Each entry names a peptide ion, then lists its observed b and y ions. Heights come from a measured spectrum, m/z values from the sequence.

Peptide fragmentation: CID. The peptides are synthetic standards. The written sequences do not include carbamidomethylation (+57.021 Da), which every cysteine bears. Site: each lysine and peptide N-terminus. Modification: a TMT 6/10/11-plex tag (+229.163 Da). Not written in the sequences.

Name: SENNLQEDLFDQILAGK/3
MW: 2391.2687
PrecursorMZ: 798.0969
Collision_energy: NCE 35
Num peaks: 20
376.276 17 y1+
433.297 100 y2+
504.334 45 y3+
560.288 1 b3+
617.418 45 y4+
674.331 1 b4+
730.502 6 y5+
739.409 1 y11++
787.415 3 b5+
858.561 1 y6+
859.980 1 y13++
915.473 2 b6+
917.001 1 y14++
973.588 2 y7+
1044.516 3 b7+
1120.656 2 y8+
1159.543 2 b8+
1272.627 6 b9+
1419.695 5 b10+
1534.722 2 b11+

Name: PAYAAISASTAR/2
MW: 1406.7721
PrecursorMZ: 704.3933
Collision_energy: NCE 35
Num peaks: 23
246.156 4 y2+
327.223 2 b1+
347.204 2 y3+
388.717 3 y8++
398.260 41 b2+
434.236 8 y4+
505.273 16 y5+
505.767 4 y10++
541.285 1 y11++
561.323 61 b3+
592.305 29 y6+
632.361 100 b4+
705.389 2 y7+
776.426 55 y8+
816.482 47 b6+
847.463 68 y9+
903.514 22 b7+
974.551 25 b8+
1010.527 54 y10+
1061.583 12 b9+
1081.564 26 y11+
1162.631 6 b10+
1233.668 22 b11+

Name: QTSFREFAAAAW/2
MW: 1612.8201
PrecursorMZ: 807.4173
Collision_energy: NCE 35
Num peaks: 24
276.134 2 y2+
358.229 5 b1+
459.276 3 b2+
489.764 7 b6++
546.308 3 b3+
563.298 7 b7++
598.817 10 b8++
634.335 36 b9++
636.314 3 y6+
669.854 95 b10++
693.377 4 b4+
705.372 100 b11++
765.357 3 y7+
849.478 3 b5+
921.458 2 y8+
978.521 3 b6+
1068.526 3 y9+
1125.589 2 b7+
1155.558 4 y10+
1196.626 4 b8+
1256.606 10 y11+
1267.663 5 b9+
1338.700 5 b10+
1409.737 3 b11+

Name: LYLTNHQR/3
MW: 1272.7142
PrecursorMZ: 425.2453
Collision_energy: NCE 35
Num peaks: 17
175.119 35 y1+
220.622 31 y3++
277.643 19 y4++
303.178 73 y2+
328.167 33 y5++
343.254 15 b1+
384.709 12 y6++
440.236 65 y3+
466.241 10 y7++
486.279 31 b6++
506.318 98 b2+
550.309 62 b7++
554.279 75 y4+
619.402 100 b3+
655.327 37 y5+
720.449 27 b4+
834.492 27 b5+

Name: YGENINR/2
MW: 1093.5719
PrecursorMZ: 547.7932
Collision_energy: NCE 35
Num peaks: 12
175.119 19 y1+
289.162 4 y2+
393.234 30 b1+
402.246 6 y3+
450.255 17 b2+
516.289 86 y4+
579.298 82 b3+
645.331 5 y5+
693.341 100 b4+
702.353 65 y6+
806.425 68 b5+
920.468 83 b6+

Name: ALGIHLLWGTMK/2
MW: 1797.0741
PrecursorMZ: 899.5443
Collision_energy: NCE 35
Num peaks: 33
301.207 11 b1+
376.276 35 y1+
414.291 20 b2+
417.774 1 b6++
471.313 47 b3+
474.316 6 b7++
482.778 1 y6++
507.316 16 y2+
539.320 1 y7++
584.397 58 b4+
595.866 5 b9++
607.849 4 y8++
608.364 19 y3+
646.390 4 b10++
664.392 6 y9++
665.385 80 y4+
692.902 6 y10++
711.910 5 b11++
721.456 72 b5+
749.444 13 y11++
834.540 85 b6+
851.465 100 y5+
947.624 84 b7+
964.549 90 y6+
1077.633 48 y7+
1133.703 34 b8+
1190.725 14 b9+
1214.692 80 y8+
1291.772 9 b10+
1327.776 8 y9+
1384.797 32 y10+
1422.813 14 b11+
1497.881 12 y11+

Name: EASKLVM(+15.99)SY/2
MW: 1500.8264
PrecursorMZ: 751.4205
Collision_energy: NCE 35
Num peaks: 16
359.213 10 b1+
416.149 2 y3+
430.250 5 b2+
437.774 15 b4++
494.316 40 b5++
517.282 4 b3+
543.850 100 b6++
572.318 2 y8++
617.367 33 b7++
660.883 18 b8++
874.540 5 b4+
985.559 2 y6+
987.624 7 b5+
1072.591 5 y7+
1086.692 11 b6+
1143.628 8 y8+